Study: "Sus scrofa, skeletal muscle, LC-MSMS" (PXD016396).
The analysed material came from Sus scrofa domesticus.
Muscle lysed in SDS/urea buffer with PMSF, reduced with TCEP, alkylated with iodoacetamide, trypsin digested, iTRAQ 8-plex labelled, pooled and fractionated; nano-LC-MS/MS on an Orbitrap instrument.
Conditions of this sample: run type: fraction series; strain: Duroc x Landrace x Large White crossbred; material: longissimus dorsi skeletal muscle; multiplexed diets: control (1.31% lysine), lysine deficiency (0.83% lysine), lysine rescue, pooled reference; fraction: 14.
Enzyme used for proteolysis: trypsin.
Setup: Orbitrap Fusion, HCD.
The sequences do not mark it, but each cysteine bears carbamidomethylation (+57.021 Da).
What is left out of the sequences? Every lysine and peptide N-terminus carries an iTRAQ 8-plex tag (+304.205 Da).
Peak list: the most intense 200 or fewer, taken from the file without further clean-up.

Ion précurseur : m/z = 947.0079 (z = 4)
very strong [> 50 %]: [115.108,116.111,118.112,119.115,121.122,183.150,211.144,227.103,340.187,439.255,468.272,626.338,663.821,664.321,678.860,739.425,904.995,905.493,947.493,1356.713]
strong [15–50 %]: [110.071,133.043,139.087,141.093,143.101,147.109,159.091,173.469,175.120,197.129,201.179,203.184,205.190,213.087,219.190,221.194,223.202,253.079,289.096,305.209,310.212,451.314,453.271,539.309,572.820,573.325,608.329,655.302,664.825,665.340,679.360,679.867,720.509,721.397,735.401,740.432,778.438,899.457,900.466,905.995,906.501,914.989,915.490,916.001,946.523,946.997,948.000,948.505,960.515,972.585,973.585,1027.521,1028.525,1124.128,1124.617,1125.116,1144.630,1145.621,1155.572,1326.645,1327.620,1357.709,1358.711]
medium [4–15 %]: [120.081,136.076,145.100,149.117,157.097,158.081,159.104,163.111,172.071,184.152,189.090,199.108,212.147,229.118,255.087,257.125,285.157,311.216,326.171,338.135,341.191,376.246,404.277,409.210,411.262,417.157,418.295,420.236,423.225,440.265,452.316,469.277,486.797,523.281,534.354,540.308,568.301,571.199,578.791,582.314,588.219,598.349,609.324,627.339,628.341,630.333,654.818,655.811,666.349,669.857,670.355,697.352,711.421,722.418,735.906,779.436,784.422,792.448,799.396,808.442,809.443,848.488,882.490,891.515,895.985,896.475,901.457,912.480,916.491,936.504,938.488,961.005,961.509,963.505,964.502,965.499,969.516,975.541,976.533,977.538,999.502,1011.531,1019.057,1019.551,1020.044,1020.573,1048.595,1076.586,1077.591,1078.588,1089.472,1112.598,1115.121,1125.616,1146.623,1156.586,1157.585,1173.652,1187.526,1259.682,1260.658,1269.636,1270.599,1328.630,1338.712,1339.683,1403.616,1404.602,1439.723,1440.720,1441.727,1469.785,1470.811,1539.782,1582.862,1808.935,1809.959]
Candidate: YASICQQNGIVPIVEPEILPDGDHDLKR - 0.99
Molecular formula: C153[13C]14H270N44[15N]2O51S | Monoisotopic mass: 3784.0079 Da | Mass error: -1.4 ppm | Backbone bonds with an ion: 22 of 27 | Observed mass: 3784.002 Da | Order not shown by the fragments: P12-I13, P16-E17, G22-D23, H24-D25, L26-K27
Identified fragments:
  110.071 imm. H
  115.108 reporter
  116.111 reporter
  118.112 reporter
  119.115 reporter
  121.122 reporter
  133.043 imm. C(cam)
  136.076 imm. Y
  175.120 y1
  285.157 int. NGI
  310.212 int. IVP
  311.216 int. IVP iso1
  326.171 int. VEP
  340.187 int. PEI
  341.191 int. PEI iso1
  417.157 int. CQQ
  439.255 int. PIVE
  453.271 int. PEIL
  468.272 b1
  469.277 b1 iso1
  486.797 y5²⁺
  539.309 b2
  540.308 b2 iso1
  572.820 y7²⁺
  573.325 y7²⁺ iso1
  598.349 a3
  608.329 b3-H2O
  626.338 b3
  627.339 b3 iso1
  630.333 y8²⁺
  669.857 y9-H2O²⁺
  670.355 y9-NH3²⁺
  678.860 y9²⁺
  679.360 y9²⁺ iso1
  679.867 y9²⁺ iso2
  720.509 y3
  735.401 y10²⁺
  735.906 y10²⁺ iso1
  739.425 b4
  740.432 b4 iso1
  895.985 y13-H2O²⁺
  896.475 y13-NH3²⁺
  899.457 b5
  900.466 b5 iso1
  904.995 y13²⁺
  905.493 y13²⁺ iso1
  905.995 y13²⁺ iso2
  906.501 y13²⁺ iso3
  960.515 y14-H2O²⁺
  969.516 y14²⁺
  972.585 y5
  973.585 y5 iso1
  1019.057 y15²⁺
  1019.551 y15²⁺ iso1
  1020.044 y15²⁺ iso2
  1027.521 b6
  1028.525 b6 iso1
  1115.121 y17-H2O²⁺
  1124.128 y17²⁺
  1144.630 y7
  1155.572 b7
  1173.652 y18²⁺
  1259.682 y8
  1269.636 b8
  1326.645 b9
  1338.712 y9-H2O
  1339.683 y9-NH3
  1356.713 y9
  1357.709 y9 iso1
  1358.711 y9 iso2
  1439.723 b10
  1440.720 b10 iso1
  1441.727 b10 iso2
  1469.785 y10
  1582.862 y11